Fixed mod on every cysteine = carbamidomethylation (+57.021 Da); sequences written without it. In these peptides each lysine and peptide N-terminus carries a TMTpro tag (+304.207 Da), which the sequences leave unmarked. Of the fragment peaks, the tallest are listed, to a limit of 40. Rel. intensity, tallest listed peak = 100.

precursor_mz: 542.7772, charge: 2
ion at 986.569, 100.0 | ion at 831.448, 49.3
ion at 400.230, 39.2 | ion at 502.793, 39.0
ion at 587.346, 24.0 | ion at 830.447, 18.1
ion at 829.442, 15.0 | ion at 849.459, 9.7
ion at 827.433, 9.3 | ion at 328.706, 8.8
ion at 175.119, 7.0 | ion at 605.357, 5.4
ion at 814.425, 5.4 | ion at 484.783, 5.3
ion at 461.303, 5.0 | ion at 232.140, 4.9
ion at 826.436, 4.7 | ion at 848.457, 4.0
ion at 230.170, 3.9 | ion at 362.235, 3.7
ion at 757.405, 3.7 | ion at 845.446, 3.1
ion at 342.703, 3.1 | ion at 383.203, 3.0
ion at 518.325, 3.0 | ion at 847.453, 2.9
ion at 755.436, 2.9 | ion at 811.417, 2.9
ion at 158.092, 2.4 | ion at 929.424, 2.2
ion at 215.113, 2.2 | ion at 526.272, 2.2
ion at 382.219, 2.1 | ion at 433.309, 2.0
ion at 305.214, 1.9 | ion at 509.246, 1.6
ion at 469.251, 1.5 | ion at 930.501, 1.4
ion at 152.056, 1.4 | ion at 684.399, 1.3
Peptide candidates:
* GVGS[Phospho]PAGR [confident, 99%]
Formula: C36[13C]7H75N12[15N]2O16P; Mass error: -0.0 ppm; Intensity explained: 27%; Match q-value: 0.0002; Protein match: Histone-lysine N-methyltransferase NSD2 (Nsd2, Q8BVE8); Position in protein: 434-441
Ion assignments: 175.119 [y1] | 232.140 [y2] | 400.230 [y4] | 362.235 [b1] | 461.303 [b2] | 518.325 [b3] | 158.092 [y1-NH3] | 215.113 [y2-NH3] | 382.219 [y4-H2O] | 383.203 [y4-NH3] | 469.251 [y5-H3PO4] | 526.272 [y6-H3PO4] | 587.346 [b4-H3PO4] | 684.399 [b5-H3PO4] | 755.436 [b6-H3PO4] | 433.309 [a2] | 305.214 [cleaved tag]

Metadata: The sample under study is from Mus musculus. The protease used was trypsin. Acquisition was done on Orbitrap Fusion Lumos.